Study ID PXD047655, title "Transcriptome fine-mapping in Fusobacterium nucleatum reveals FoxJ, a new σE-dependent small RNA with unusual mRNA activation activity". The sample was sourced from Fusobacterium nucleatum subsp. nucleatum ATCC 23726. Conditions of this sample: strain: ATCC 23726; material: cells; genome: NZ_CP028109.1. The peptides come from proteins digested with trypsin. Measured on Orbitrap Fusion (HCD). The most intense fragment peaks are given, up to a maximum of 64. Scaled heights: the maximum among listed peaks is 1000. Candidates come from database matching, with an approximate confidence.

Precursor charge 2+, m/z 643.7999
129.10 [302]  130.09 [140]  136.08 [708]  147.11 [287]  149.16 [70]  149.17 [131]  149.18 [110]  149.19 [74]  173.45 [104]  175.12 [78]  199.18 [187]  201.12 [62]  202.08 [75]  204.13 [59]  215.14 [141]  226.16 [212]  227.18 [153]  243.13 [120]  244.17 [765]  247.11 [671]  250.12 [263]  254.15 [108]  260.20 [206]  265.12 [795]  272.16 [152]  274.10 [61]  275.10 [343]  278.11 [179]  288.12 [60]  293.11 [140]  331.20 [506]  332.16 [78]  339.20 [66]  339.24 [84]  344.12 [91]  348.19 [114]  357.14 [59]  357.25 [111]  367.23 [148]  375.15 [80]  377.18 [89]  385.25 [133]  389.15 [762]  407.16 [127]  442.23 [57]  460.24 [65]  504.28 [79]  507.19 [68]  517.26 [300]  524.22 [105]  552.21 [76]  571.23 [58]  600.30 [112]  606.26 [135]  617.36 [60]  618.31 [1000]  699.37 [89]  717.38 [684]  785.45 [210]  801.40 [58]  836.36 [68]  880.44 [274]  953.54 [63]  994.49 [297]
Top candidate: EYNYVTGESPK
Posterior probability: 0.99
PTMs: none | Calculated monoisotopic mass: 1285.5826 Da | Intensity explained: 68% | Bonds covered: 9 of 10 | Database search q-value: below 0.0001 | From protein: Phosphoglycerate mutase family protein (HMPREF0397_1587, D5REF2) | Protein positions: 112-122 | Protein's organism: Fusobacterium nucleatum
What each peak is: {"147.11": "y1", "244.17": "y2", "331.20": "y3", "460.24": "y4", "517.26": "y5", "618.31": "y6", "717.38": "y7", "880.44": "y8", "994.49": "y9", "293.11": "b2", "407.16": "b3", "129.10": "y1-H2O", "130.09": "y1-NH3", "226.16": "y2-H2O", "442.23": "y4-H2O", "600.30": "y6-H2O", "699.37": "y7-H2O", "275.10": "b2-H2O", "389.15": "b3-H2O", "552.21": "b4-H2O", "265.12": "a2", "201.12": "internal-VT", "250.12": "internal-YN-CO", "274.10": "internal-GES", "278.11": "internal-YN", "288.12": "internal-TGE", "375.15": "internal-TGES", "377.18": "internal-NYV", "136.08": "imm Y"}